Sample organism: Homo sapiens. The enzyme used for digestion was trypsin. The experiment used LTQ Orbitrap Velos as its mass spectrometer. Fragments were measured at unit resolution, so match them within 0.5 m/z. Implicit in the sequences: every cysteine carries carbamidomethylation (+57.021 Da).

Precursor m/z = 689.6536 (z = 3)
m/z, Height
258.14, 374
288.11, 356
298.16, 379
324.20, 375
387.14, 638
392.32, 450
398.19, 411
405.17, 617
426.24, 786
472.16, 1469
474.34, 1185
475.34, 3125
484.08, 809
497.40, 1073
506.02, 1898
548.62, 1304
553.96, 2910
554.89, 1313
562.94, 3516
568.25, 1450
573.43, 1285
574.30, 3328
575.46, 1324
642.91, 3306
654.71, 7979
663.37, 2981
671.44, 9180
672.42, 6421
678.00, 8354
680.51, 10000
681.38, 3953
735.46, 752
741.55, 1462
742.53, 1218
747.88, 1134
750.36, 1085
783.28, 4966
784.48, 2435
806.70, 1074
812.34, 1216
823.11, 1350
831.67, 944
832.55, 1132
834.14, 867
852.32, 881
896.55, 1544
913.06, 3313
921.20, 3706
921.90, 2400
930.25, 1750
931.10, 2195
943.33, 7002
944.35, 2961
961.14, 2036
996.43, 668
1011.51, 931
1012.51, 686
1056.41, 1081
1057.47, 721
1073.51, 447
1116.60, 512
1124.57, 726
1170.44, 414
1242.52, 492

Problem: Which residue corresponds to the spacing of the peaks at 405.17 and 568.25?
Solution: Here the gap is 163.08, a match for tyrosine (Y) with its residue mass of 163.06.

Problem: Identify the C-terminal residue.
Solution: The residue is lysine (K).

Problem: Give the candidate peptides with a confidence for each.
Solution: KNPGSVAENNLCSQYEEK (99%)

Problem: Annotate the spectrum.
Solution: 258.14 [y2-H2O]; 387.14 [y3-H2O]; 405.17 [y3]; 472.16 [y7 2+]; 484.08 [b5]; 497.40 [b10-H2O 2+]; 506.02 [b10 2+]; 553.96 [b11-H2O 2+]; 562.94 [b11 2+]; 568.25 [y4]; 642.91 [y10 2+ or b12 2+]; 741.55 [b14-H2O 2+]; 750.36 [b14 2+]; 783.28 [y6 or b8]; 823.11 [b15-H2O 2+]; 831.67 [b15 2+]; 896.55 [b16 2+]; 913.06 [y16 2+]; 943.33 [y7]; 944.35 [y7 isotope]; 961.14 [b17 2+ or y17-H2O 2+]; 1011.51 [b10]; 1012.51 [b10 isotope]; 1056.41 [y8]; 1057.47 [y8 isotope]; 1124.57 [b11]; 1170.44 [y9]